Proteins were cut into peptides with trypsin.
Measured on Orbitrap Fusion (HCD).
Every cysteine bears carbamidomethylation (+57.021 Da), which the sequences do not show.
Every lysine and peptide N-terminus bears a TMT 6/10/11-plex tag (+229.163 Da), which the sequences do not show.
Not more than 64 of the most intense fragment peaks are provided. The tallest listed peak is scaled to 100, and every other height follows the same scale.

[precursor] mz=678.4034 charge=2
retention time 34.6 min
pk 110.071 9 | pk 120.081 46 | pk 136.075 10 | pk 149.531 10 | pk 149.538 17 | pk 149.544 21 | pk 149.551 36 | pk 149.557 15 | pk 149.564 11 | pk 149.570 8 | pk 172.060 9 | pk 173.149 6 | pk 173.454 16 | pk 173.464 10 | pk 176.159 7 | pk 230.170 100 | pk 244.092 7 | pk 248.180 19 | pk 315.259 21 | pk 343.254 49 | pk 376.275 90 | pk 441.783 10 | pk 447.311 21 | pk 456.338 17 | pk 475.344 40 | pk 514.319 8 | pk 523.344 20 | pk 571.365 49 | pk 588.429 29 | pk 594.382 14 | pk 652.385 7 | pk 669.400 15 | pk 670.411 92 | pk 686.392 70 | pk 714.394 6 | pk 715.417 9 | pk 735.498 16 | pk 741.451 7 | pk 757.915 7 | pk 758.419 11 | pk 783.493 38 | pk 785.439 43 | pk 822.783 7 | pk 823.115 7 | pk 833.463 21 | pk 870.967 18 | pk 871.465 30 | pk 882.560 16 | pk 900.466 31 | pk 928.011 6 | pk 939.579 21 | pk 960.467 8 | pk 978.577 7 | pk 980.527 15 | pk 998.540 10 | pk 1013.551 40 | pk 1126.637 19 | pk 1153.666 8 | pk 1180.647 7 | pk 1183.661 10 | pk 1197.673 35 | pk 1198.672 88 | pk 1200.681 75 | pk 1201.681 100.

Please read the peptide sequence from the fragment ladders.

Given a precursor m/z of 678.4034 and a charge of 2+, the neutral mass equals 1354.792 Da.

y series from the C-terminal end, starting value H2O + H+ (19.018):
y1 376.275: +357.257 = K(+229.16)
y2 523.344: +147.069 = F
y3 670.411: +147.067 = F
y4 785.439: +115.028 = D
y5 900.466: +115.027 = D
y6 1013.551: +113.085 = L/I
Remaining mass between the last y ion and MH+: 342.25 = L/I with the terminal +229.16

b series, read from the N-terminus, starting from a proton (1.007):
b1 343.254: +342.247 = L/I with the terminal +229.16
b2 456.338: +113.084 = L/I
b3 571.365: +115.027 = D
b4 686.392: +115.027 = D
b5 833.463: +147.071 = F
b6 980.527: +147.064 = F
End of the b ladder to MH+ - H2O: 357.26 = K(+229.16)

The matched peptide reads LLDDFFK and has a calculated mass of 1354.790 Da. Note that the steps do not separate L from I.

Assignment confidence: firm
Matched peaks: immonium F (120.081), intact tag (230.170), a(1) (315.259), b(1) (343.254), y(1) (376.275), b(2) (456.338), y(2) (523.344), b(3) (571.365), precursor-H2O^2 (669.400), y(3) (670.411), b(4) (686.392), y(4) (785.439), b(5) (833.463), y(5) (900.466), b(6) (980.527), y(6) (1013.551)